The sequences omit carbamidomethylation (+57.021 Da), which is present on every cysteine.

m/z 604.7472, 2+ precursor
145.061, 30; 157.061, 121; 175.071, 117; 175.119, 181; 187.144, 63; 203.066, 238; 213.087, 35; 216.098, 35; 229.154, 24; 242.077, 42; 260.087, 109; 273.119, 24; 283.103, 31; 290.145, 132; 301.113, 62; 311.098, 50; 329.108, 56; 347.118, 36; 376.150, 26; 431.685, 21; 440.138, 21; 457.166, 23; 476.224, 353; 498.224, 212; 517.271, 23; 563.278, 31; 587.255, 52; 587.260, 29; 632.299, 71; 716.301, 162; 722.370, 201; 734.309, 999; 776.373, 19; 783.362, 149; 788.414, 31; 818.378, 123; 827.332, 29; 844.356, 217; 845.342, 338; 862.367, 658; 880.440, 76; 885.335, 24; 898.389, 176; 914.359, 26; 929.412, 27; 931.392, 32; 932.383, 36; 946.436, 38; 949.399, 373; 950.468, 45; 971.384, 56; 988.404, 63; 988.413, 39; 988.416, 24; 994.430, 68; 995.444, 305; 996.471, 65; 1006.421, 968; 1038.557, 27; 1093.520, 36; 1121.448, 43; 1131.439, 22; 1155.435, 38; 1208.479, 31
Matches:
* SDGSQEEWDR	99%
Elemental formula: C48H69N15O22
Monoisotopic mass: 1207.4742 Da
Explained intensity: 68%
Bonds covered: 8 of 9
Species: Schaalia odontolytica
Order not fixed by the main ion series: none
Peak identities: [(145.061, "int(GS)"), (175.071, "a2"), (175.119, "y1"), (203.066, "b2"), (216.098, "int(SQ)"), (242.077, "b3-18"), (260.087, "b3"), (273.119, "y2-17"), (290.145, "y2"), (329.108, "b4-18"), (347.118, "b4"), (431.685, "y6^2+"), (457.166, "b5-18"), (476.224, "y3"), (587.255, "y4-18"), (716.301, "y5-18"), (734.309, "y5"), (844.356, "y6-18"), (845.342, "y6-17"), (862.367, "y6"), (931.392, "y7-18"), (949.399, "y7"), (988.413, "y8-18"), (1006.421, "y8"), (1121.448, "y9"), (1208.479, "p")]

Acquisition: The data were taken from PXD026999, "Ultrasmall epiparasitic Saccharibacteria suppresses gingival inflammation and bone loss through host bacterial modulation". Biological source: Schaalia odontolytica. Experimental condition: material: cell wall; medium: brain heart infusion (BHI) broth; time: 24 h growth; extract: mutanolysin-released cell wall proteins. Peptides were generated by digestion with trypsin. MS used: Orbitrap Fusion.